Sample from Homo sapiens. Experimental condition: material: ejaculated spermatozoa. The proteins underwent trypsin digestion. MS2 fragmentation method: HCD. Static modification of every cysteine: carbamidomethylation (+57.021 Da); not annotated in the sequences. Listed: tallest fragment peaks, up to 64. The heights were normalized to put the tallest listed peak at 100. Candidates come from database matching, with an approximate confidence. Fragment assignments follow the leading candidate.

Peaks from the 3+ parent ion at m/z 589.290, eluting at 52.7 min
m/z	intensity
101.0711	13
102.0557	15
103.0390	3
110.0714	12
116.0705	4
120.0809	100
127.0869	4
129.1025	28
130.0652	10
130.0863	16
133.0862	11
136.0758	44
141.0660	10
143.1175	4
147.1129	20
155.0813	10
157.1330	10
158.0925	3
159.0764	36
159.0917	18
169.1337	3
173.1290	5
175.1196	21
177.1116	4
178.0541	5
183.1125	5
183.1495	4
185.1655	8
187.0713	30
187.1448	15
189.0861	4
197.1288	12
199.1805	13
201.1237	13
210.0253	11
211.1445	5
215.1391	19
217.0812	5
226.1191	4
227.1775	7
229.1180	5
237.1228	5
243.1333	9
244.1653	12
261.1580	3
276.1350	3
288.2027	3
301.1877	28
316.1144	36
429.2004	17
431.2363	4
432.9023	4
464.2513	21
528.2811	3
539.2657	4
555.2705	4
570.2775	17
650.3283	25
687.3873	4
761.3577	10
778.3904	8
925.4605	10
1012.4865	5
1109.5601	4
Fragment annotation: 147.11: y1; 244.17: y2; 301.19: y3; 464.25: y4; 650.33: y5; 778.39: y6; 925.46: y7; 1012.49: y8; 1109.56: y9; 555.27: y9++; 187.07: b2; 316.11: b3; 429.20: b4; 129.10: y1-H2O; 130.09: y1-NH3; 761.36: y6-NH3; 159.08: a2; 127.09: int GP-CO; 155.08: int GP; 199.18: int LI-CO; 201.12: int ID-CO; 215.14: int EL-CO; 227.18: int LI; 229.12: int ID; 243.13: int EL; 276.14: int FQ; 101.07: Imm-Q; 102.06: Imm-E; 120.08: Imm-F; 136.08: Imm-Y; 159.09: Imm-W
Proposed sequence: N[Deamidated]AELIDPSFQWYGPK
Reliability: fairly confident
Mods: deamidation on N1 | Chemical formula: C83H116N18O25 | Share of listed intensity explained: 72% | Bond coverage: 12 of 14 | Source protein: Zona pellucida-binding protein 1 (ZPBP, Q9BS86) | Neutral mass: 1764.848 Da